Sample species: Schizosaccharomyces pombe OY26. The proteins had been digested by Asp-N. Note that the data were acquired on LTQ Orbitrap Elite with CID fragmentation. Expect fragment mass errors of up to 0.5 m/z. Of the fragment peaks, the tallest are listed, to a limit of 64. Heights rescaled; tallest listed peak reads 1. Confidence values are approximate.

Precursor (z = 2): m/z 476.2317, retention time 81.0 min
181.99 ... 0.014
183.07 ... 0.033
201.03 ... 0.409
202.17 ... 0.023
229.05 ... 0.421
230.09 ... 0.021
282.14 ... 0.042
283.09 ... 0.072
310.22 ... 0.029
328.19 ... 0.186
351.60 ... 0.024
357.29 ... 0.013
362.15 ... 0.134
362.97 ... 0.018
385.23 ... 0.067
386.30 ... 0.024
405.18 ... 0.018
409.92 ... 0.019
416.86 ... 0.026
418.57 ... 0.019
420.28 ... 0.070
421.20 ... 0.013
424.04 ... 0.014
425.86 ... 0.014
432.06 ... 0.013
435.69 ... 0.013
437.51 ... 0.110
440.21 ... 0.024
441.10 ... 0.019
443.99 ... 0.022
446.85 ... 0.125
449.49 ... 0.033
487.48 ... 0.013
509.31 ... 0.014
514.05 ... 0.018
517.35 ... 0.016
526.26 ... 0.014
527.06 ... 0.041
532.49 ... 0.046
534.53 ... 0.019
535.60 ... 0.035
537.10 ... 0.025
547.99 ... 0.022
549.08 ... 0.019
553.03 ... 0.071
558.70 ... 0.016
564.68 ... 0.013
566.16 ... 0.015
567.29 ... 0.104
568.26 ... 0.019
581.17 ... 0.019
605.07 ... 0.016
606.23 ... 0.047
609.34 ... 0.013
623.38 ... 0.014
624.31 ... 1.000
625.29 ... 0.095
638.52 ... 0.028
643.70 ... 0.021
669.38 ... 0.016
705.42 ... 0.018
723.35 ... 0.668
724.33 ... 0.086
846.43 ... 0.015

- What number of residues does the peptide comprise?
  It has 8 residues.

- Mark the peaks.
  [(283.09, "y2"), (420.28, "y3"), (567.29, "y4"), (624.31, "y5"), (723.35, "y6"), (362.15, "y6^2"), (229.05, "b2"), (328.19, "b3"), (385.23, "b4"), (606.23, "y5-H2O"), (310.22, "b3-H2O"), (201.03, "a2"), (386.30, "b4 M+1"), (421.20, "y3 M+1"), (568.26, "y4 M+1"), (625.29, "y5 M+1"), (724.33, "y6 M+1")]

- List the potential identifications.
  DLVGFHTY (confidence 99%)

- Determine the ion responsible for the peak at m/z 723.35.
  You are looking at y6 at m/z 723.35, which corresponds to the last 6 residues (VGFHTY), charge 1+.